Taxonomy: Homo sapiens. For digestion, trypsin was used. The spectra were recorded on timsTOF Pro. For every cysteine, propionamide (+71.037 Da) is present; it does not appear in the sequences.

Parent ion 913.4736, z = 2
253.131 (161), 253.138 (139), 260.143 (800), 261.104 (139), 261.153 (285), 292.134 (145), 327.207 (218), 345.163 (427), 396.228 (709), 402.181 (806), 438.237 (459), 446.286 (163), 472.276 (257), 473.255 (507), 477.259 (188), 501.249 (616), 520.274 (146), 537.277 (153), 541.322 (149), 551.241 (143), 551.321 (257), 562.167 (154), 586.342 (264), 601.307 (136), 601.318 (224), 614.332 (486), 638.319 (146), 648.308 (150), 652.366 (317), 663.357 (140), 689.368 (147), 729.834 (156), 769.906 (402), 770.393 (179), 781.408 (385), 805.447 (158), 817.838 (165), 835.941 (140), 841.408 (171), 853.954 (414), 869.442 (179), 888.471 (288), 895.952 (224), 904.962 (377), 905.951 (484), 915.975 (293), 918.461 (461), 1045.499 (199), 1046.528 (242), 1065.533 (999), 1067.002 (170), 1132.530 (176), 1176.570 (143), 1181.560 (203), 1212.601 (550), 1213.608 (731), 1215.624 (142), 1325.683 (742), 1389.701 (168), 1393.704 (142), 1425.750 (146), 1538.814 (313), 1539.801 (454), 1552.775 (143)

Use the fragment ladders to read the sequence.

The precursor at m/z 913.4736, charge 2+, has a neutral mass of 1824.933 Da.

y-ion ladder, read starting at the C-terminus, from H2O plus a proton (19.018):
y? 438.237: +419.219 = residues left unassigned
y? 551.321: +113.084 = L/I
y? 652.366: +101.045 = T
y? 781.408: +129.042 = E
y? 918.461: +137.053 = H
y? 1065.533: +147.072 = F
y? 1212.601: +147.068 = F
y? 1325.683: +113.082 = L/I
y? 1538.814: +213.131 = possibly G + R, or N + V (order not shown)
Step from the last y ion to MH+: 287.13 = possibly C(+71.04) + L/I, or M + R, or T + W (order not shown)

b-ion series, N-terminus onward, starting at 1.007 (a proton):
b? 345.163: +344.156 = residues left unassigned
b? 402.181: +57.018 = G
b? 501.249: +99.068 = V
b? 614.332: +113.083 = L/I

Joining the ladders at b 345.163 and y 1538.814: 57.03 = G

That gives [287.13]GGVLFFHETL[419.219]; these steps do not settle the rest. Each L may be isoleucine.

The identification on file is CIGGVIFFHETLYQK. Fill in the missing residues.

287.13 Da is C[Propionamide]I, whose residues add up to 287.130.
419.219 Da is YQK, whose residues add up to 419.217.
The whole peptide comes to 1824.923 Da, against 1824.933 measured.

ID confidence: 99%
What each peak is: a2 260.143, b3 345.163, b4 402.181, y3 438.237, a5 473.255, b5 501.249, y4 551.321, a6 586.342, b6 614.332, b11(2+) 638.319, y5 652.366, y10(2+) 663.357, y13(2+) 769.906, y6 781.408, p-NH3(2+) 904.962, y7 918.461, y8 1065.533, y9 1212.601, y9+i 1213.608, y10 1325.683, y13 1538.814